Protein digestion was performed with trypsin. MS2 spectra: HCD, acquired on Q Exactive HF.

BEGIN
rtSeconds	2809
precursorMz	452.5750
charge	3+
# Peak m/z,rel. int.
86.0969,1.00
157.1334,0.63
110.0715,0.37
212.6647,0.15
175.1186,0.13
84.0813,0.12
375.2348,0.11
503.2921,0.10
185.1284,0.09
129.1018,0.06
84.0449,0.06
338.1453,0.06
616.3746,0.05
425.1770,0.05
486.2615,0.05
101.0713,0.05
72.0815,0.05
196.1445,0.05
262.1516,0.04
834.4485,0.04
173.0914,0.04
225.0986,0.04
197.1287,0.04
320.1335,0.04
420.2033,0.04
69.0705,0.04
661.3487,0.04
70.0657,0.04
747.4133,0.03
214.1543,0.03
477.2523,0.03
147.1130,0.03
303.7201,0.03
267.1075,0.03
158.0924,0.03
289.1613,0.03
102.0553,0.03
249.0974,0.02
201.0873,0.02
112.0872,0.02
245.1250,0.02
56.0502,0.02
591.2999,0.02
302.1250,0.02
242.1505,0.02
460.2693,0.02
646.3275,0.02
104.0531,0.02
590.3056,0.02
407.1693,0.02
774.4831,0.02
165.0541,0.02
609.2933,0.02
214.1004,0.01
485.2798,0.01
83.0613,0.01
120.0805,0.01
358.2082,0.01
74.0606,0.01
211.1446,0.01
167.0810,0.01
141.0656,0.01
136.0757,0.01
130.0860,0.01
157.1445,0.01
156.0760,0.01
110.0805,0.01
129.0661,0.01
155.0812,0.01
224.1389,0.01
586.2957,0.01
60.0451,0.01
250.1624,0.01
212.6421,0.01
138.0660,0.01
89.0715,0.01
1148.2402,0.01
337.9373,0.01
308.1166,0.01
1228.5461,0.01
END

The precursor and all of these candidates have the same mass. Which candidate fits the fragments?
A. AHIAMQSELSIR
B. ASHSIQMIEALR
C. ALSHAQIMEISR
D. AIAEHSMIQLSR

The answer is AIAEHSMIQLSR, option D.

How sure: near certain, 99%
Ion assignments: 175.1186 (y_1+) | 262.1516 (y_2+) | 375.2348 (y_3+) | 503.2921 (y_4+) | 616.3746 (y_5+) | 747.4133 (y_6+) | 834.4485 (y_7+) | 486.2615 (y_8++) | 586.2957 (y_10++) | 185.1284 (b_2+) | 609.2933 (b_6+) | 591.2999 (b_11++) | 158.0924 (y_1-NH3+) | 245.1250 (y_2-NH3+) | 358.2082 (y_3-NH3+) | 485.2798 (y_4-H2O+) | 477.2523 (y_8-H2O++) | 157.1334 (a_2+) | 173.0914 (AE-CO internal) | 201.0873 (AE internal) | 214.1543 (IQ-CO internal) | 225.0986 (HS internal) | 242.1505 (IQ internal) | 249.0974 (EH-H2O internal) | 267.1075 (EH internal) | 320.1335 (AEH-H2O internal) | 338.1453 (AEH internal) | 425.1770 (AEHS internal) | 60.0451 (Imm-S) | 84.0449 (Imm-E-H2O) | 86.0969 (Imm-L/I) | 101.0713 (Imm-Q) | 102.0553 (Imm-E) | 104.0531 (Imm-M) | 110.0715 (Imm-H) | 112.0872 (Imm-R-NH3)